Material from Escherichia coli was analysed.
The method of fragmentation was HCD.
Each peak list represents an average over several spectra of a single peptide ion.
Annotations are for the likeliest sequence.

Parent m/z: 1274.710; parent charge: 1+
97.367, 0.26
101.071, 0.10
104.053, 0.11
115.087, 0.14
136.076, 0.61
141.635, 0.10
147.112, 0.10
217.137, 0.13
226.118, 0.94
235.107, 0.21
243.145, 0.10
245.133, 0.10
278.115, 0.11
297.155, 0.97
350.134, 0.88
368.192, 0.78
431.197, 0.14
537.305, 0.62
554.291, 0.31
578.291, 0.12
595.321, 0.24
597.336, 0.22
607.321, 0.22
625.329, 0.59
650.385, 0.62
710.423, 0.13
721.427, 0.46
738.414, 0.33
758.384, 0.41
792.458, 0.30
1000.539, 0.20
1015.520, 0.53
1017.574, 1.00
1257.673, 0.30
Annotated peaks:
  101.071 imm(Q)
  136.076 imm(Y)
  147.112 y1
  226.118 int PQ
  278.115 int NY
  297.155 int PQA
  368.192 int PQAA
  537.305 y4
  554.291 b6
  595.321 int PQAALN
  597.336 a7
  607.321 b7-H2O
  625.329 b7
  650.385 y5
  710.423 a8
  721.427 y6
  738.414 b8
  792.458 y7
  1000.539 y9-NH3
  1015.520 b10
  1017.574 y9
  1257.673 parent-NH3
Match: SGLPQAALNYIK (0.99)
Intensity explained: 78%; From protein: Adenylosuccinate synthetase (purA, P0A7D4); Position in protein: 390-401; Species: Escherichia coli